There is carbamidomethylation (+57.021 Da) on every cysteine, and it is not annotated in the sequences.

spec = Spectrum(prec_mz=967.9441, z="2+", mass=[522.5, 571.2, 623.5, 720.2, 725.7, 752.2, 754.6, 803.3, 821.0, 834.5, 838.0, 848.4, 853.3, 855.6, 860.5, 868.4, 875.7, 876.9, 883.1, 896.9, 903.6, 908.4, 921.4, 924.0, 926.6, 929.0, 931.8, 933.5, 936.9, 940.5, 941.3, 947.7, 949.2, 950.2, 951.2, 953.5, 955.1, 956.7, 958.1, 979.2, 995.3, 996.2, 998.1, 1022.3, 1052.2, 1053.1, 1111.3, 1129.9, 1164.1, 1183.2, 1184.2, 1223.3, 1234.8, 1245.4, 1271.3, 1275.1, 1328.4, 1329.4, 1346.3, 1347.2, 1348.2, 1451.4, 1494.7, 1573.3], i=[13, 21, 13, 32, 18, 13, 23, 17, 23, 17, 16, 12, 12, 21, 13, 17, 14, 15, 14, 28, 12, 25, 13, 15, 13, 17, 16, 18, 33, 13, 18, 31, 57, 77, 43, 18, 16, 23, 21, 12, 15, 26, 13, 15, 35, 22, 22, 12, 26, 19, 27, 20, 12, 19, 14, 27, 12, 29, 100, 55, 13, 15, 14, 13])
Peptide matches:
* IFQTVYMGSENSSENTK [0.90]
Modified residues: none
Elemental formula: C82H127N21O31S
Theoretical neutral mass: 1933.8728 Da
Backbone bonds with an ion: 7 of 16
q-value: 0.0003
Species: Ceratopteris richardii
Observed mass: 1933.874 Da
Residues the ladder does not order: I1-F2, Q3-V5, E10-E14, N15-K17
Fragment assignments: [(1346.3, "y12"), (1347.2, "y12 M+1"), (1052.2, "y10"), (1329.4, "y12-NH3 or a12"), (908.4, "y8"), (1053.1, "y10 M+1"), (571.2, "b5-H2O"), (1183.2, "y11"), (838.0, "y15 2+"), (995.3, "y9"), (883.1, "b7"), (1573.3, "b14"), (752.2, "b6"), (1328.4, "y12-H2O")]

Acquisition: Material from Ceratopteris richardii was analysed. Recorded for this sample: run type: fraction series; material: frond extract; extract: native extract, size exclusion chromatography. Proteolysis was carried out with trypsin. Spectra were acquired on Orbitrap Fusion. Fragment masses are of low resolution, good to about 0.5 m/z.